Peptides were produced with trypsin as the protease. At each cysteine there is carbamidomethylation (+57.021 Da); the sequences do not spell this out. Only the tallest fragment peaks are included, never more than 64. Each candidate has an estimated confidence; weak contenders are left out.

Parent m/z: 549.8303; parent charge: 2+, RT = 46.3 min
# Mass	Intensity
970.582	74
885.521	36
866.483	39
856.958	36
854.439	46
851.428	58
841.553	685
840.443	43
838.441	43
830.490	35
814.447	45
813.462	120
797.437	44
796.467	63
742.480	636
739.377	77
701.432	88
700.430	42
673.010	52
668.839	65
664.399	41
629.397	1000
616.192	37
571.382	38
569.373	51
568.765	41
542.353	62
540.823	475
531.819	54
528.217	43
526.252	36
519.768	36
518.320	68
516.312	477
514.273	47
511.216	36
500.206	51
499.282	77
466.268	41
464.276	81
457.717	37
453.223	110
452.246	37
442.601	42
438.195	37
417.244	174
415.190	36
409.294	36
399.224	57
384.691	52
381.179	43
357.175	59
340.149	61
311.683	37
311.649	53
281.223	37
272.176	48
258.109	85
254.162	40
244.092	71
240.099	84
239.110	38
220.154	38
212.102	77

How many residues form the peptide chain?
Peptide length = 9 residues.

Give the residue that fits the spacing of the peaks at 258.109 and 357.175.
Gap: 99.066 | Match: valine (V) | Residue mass: 99.068

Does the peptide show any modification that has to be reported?
Nope.

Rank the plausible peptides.
#1 QEVIIVLER (0.99)

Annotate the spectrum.
  629.397 y5+
  841.553 y7+
  742.480 y6+
  516.312 y4+
  540.823 precursor-H2O++
  417.244 y3+
  258.109 b2+
  240.099 b2-H2O+
  499.282 y4-NH3+
  970.582 y8+
  340.149 b3-NH3+
  357.175 b3+
  664.399 b6-H2O+
  452.246 b4-H2O+

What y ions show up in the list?
y3, y4, y5, y6, y7 and y8.